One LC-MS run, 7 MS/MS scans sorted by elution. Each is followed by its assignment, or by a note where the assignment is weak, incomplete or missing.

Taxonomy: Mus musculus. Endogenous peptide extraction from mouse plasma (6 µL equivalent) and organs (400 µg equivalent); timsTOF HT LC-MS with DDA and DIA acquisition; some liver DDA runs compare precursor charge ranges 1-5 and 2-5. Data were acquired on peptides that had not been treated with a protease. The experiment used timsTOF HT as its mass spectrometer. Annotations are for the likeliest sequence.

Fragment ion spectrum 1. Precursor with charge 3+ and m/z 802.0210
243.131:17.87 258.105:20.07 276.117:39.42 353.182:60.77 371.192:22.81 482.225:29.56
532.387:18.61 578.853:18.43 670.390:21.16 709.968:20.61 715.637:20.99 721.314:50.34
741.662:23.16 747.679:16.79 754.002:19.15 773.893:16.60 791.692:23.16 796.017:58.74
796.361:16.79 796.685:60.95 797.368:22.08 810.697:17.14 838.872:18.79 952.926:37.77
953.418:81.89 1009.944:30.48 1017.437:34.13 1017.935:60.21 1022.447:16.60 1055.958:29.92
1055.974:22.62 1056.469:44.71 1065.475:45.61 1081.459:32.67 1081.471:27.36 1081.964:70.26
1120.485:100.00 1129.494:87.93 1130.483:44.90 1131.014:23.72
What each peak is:
276.12,y2 +EQ
952.93,y15 2+
1017.44,y16 2+ +E
1081.46,y17 2+ +Q
721.31,y17 3+
243.13,b2 +EL
371.19,b3 +Q
1129.49,b18 2+
258.11,y2-H2O
353.18,b3-H2O
482.23,b4-H2O
1055.97,b17-H2O 2+
1056.47,b17-NH3 2+
1120.49,b18-H2O 2+
796.02,prec-H2O 3+
796.36,prec-NH3 3+
1017.94,y16 2+ M+1
1081.96,y17 2+ M+1
Proposed sequence: ELQETQQERENEREEEAEQ 0.90
Mods: none; Calculated monoisotopic mass: 2403.0422 Da; Precursor mass error: -0.4 ppm; Source protein: Neurosecretory protein VGF (Vgf, Q0VGU4); Residues whose order the peaks leave open: E1-L2, T5-A17

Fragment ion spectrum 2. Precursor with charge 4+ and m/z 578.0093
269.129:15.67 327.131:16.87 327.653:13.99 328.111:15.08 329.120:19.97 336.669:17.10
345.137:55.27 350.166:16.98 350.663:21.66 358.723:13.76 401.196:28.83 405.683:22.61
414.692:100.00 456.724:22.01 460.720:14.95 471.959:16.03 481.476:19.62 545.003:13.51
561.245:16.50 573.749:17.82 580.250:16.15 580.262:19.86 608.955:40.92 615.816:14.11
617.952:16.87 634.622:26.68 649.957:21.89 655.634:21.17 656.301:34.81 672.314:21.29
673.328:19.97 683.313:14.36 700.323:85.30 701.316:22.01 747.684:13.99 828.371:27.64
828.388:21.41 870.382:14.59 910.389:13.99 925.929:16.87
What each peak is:
345.14,y3 +PDN
269.13,b5 2+
700.32,b6 +Y
350.66,b6 2+
828.37,b7 +Q
414.69,b7 2+
925.93,b16 2+
655.63,b17 3+ +N
327.13,y3-H2O
328.11,y3-NH3
405.68,b7-H2O 2+
573.75,prec-NH3 4+
Proposed sequence: ERHGGYQPSDEHKTDLNPDN 0.90
Mods: none; Calculated monoisotopic mass: 2308.0105 Da; Precursor mass error: -1.0 ppm; Source protein: Creatine kinase B-type (Ckb, Q04447); Residues whose order the peaks leave open: E1-G5, P8-L16, P18-N20

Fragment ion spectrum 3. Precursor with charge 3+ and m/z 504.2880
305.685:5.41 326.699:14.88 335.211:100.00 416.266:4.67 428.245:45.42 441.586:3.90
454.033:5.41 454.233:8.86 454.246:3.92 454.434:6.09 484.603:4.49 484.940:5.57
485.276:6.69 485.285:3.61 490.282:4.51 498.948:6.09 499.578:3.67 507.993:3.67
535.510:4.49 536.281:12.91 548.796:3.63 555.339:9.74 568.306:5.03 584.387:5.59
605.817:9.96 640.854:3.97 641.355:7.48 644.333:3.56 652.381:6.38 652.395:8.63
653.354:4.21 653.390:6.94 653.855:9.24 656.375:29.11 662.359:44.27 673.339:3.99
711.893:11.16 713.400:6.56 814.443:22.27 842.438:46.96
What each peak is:
416.27,y4
335.21,y6 2+ +PR
428.25,y8 2+ +GE
536.28,y10 2+ +TD
656.38,b6
713.40,b7 +G
842.44,b8 +E
555.34,y5-NH3
652.40,y6-NH3
326.70,y6-NH3 2+
605.82,y11-NH3 2+
662.36,y12-NH3 2+
711.89,y13-NH3 2+
653.35,b12-NH3 2+
814.44,a8
454.25,internal EPRA
Proposed sequence: AVLRTDGEPRARLG 0.90
Mods: none; Calculated monoisotopic mass: 1509.8376 Da; Precursor mass error: +3.0 ppm; Source protein: Cholecystokinin (Cck, P09240); Residues whose order the peaks leave open: A1-R4, T5-D6, P9-R10, A11-G14

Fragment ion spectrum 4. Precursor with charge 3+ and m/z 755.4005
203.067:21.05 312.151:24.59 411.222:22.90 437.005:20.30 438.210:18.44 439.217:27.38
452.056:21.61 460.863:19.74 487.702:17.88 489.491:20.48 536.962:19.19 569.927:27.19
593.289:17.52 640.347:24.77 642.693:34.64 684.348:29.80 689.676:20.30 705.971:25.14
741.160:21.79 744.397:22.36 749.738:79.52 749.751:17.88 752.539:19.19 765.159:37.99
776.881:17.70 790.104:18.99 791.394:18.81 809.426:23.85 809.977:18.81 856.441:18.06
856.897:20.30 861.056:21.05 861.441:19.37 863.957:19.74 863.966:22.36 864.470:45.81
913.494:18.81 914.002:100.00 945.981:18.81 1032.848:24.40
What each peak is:
863.97,y15 2+
913.49,y16 2+ +V
439.22,b4
312.15,a3
411.22,a4
749.74,prec-NH3 3+
864.47,y15 2+ M+1
Proposed sequence: (pyro)-QVEVVTQDERKALHTTASLR 0.40

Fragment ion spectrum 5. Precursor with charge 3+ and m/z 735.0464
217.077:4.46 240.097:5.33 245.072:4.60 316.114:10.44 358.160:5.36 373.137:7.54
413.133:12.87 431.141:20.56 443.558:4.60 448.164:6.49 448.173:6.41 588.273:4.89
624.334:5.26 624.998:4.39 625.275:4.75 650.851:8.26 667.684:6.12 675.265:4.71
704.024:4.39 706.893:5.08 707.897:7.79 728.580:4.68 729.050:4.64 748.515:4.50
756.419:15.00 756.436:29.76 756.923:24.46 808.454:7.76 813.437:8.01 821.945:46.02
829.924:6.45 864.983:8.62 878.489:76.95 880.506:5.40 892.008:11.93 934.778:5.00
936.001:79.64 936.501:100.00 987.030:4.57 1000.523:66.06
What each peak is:
448.16,y4
706.89,b13 2+
756.42,b14 2+ +V
821.95,b15 2+ +M
878.49,b16 2+ +L
936.00,b17 2+ +D
1000.52,b18 2+ +E
316.11,y3-NH3
431.14,y4-NH3
675.27,y6-NH3
813.44,b15-NH3 2+
729.05,prec-H2O 3+
358.16,internal VEE
373.14,internal DEQ
756.92,b14 2+ M+1
936.50,b17 2+ M+1
Proposed sequence: LVEESKDAGIRTLVMLDEQG 0.90
Mods: none; Calculated monoisotopic mass: 2202.1202 Da; Precursor mass error: -1.3 ppm; Source protein: Synaptosomal-associated protein 25 (Snap25, P60879); Residues whose order the peaks leave open: L1-L13, Q19-G20

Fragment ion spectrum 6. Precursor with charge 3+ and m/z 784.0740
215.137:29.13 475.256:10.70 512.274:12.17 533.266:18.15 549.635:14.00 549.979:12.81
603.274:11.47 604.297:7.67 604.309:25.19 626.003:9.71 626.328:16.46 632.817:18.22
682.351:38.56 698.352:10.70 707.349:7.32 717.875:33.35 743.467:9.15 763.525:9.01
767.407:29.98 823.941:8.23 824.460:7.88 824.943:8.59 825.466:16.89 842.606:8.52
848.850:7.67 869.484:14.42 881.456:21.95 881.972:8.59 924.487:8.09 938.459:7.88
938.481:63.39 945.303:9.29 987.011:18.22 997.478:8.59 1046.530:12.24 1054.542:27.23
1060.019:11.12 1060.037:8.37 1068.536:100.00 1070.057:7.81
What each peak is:
215.14,y2 +PV
475.26,y4 +PY
533.27,b11 2+
604.31,b13 2+ +AA
632.82,b14 2+ +G
682.35,b15 2+ +V
717.88,b16 2+ +A
767.41,b17 2+ +V
823.94,b18 2+ +L
881.46,b19 2+ +D
938.48,b20 2+ +N
987.01,b21 2+ +P
1068.54,b22 2+ +Y
512.27,b5-NH3
1060.02,b22-NH3 2+
Proposed sequence: TKAVEHADGGVAAGVAVLDNPYPV 0.90
Mods: none; Calculated monoisotopic mass: 2349.1965 Da; Precursor mass error: +1.6 ppm; Residues whose order the peaks leave open: T1-V11, P23-V24

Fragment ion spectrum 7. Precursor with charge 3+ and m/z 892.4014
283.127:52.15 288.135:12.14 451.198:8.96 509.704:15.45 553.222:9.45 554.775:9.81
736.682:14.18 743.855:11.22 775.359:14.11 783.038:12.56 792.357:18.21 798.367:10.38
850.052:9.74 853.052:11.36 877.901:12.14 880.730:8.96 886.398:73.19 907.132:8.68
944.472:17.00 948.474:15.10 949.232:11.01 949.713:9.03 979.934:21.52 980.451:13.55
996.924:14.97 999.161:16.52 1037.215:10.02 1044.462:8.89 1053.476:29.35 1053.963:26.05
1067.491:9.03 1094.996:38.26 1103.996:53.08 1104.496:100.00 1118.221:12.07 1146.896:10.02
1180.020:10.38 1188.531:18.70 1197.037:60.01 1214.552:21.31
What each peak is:
283.13,y2 +YT
554.78,b9 2+
877.90,b15 2+
979.93,b17 2+ +FG
1053.48,b18 2+ +F
1104.00,b19 2+ +T
1197.04,b20 2+ +W
451.20,y3-H2O
1044.46,b18-H2O 2+
1095.00,b19-H2O 2+
1188.53,b20-NH3 2+
886.40,prec-H2O 3+
288.14,internal TW
1104.50,b19 2+ M+1
Proposed sequence: EMYGLRTKEEMSNANFGFTWYT 0.90
Mods: none; Calculated monoisotopic mass: 2674.1832 Da; Precursor mass error: -0.3 ppm; Source protein: NADH dehydrogenase [ubiquinone] 1 alpha subcomplex subunit 13 (Ndufa13, Q9ERS2); Residues whose order the peaks leave open: E1-E9, E10-N15, F16-G17, Y21-T22